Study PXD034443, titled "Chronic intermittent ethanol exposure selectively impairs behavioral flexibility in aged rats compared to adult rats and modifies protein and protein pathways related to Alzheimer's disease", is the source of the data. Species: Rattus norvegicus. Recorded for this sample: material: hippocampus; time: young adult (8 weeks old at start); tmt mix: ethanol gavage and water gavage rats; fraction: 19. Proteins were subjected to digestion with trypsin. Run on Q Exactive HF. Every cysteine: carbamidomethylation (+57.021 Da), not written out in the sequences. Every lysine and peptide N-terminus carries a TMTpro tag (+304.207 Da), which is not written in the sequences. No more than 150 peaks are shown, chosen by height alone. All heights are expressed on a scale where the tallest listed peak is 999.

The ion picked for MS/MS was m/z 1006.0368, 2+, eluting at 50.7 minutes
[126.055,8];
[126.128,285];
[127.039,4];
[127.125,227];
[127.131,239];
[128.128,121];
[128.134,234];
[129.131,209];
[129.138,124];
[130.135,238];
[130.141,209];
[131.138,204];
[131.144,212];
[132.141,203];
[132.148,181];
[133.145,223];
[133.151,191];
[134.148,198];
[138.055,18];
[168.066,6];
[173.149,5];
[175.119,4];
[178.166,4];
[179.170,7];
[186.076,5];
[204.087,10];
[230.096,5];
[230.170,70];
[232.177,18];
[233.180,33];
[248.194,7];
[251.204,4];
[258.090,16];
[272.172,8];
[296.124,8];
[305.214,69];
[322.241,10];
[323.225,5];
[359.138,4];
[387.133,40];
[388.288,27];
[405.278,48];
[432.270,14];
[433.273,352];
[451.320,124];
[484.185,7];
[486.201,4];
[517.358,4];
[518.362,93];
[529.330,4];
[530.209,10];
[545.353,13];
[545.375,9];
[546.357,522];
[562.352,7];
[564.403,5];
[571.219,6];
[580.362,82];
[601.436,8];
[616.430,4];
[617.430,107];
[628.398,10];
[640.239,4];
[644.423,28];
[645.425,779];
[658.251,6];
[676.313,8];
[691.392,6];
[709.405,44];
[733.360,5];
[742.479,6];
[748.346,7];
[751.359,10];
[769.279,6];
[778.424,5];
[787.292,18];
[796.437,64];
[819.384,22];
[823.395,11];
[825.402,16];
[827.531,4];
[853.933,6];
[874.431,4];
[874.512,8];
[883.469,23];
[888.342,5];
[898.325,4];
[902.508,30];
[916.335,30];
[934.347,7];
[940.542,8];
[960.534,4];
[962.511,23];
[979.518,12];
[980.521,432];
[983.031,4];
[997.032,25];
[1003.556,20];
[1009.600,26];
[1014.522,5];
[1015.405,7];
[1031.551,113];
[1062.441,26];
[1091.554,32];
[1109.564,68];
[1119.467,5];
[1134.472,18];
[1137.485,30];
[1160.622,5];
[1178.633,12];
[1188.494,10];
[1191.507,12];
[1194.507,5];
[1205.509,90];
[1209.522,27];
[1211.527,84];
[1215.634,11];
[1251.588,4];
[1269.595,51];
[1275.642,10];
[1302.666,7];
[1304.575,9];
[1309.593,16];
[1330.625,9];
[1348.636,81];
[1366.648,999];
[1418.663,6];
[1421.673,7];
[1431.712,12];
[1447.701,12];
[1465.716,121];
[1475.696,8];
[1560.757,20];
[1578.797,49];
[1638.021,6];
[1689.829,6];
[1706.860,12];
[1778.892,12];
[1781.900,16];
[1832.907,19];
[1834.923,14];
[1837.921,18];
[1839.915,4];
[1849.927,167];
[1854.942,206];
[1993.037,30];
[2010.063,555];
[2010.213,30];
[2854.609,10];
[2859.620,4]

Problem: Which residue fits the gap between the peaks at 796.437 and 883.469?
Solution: The gap amounts to 87.032; the matching residue is serine (S) at residue mass 87.032.

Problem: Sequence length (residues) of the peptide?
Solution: Peptide length = 12 residues.

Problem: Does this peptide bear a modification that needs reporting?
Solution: Nope.

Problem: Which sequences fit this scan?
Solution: {"QIVPCEPSSEEK": "99%"}

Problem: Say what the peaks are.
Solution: 126.128 is reporter | 127.125 is reporter | 127.131 is reporter | 128.128 is reporter | 128.134 is reporter | 129.131 is reporter | 129.138 is reporter | 130.135 is reporter | 130.141 is reporter | 131.138 is reporter | 131.144 is reporter | 132.141 is reporter | 132.148 is reporter | 133.145 is reporter | 133.151 is reporter | 134.148 is reporter | 230.096 is internal-PC-CO | 258.090 is internal-PC | 305.214 is cleaved tag | 387.133 is internal-PCE | 405.278 is a1 | 433.273 is b1 | 451.320 is y1 | 484.185 is internal-PCEP | 486.201 is internal-VPCE | 518.362 is a2 | 529.330 is b2-NH3 | 530.209 is internal-PSSEE | 546.357 is b2 | 562.352 is y2-H2O | 571.219 is internal-PCEPS | 580.362 is y2 | 617.430 is a3 | 628.398 is b3-NH3 | 645.425 is b3 | 658.251 is internal-PCEPSS | 691.392 is y3-H2O | 709.405 is y3 | 733.360 is y10^2+ | 742.479 is b4 | 778.424 is y4-H2O | 796.437 is y4 | 874.512 is a5 | 883.469 is y5 | 902.508 is b5 | 962.511 is y6-H2O | 980.521 is y6 | 997.032 is parent-H2O^2+ | 1003.556 is a6 | 1014.522 is b6-NH3 | 1031.551 is b6 | 1091.554 is y7-H2O | 1109.564 is y7 | 1215.634 is b8 | 1251.588 is y8-H2O | 1269.595 is y8 | 1302.666 is b9 | 1348.636 is y9-H2O | 1366.648 is y9 | 1431.712 is b10 | 1447.701 is y10-H2O | 1465.716 is y10 | 1560.757 is b11 | 1578.797 is y11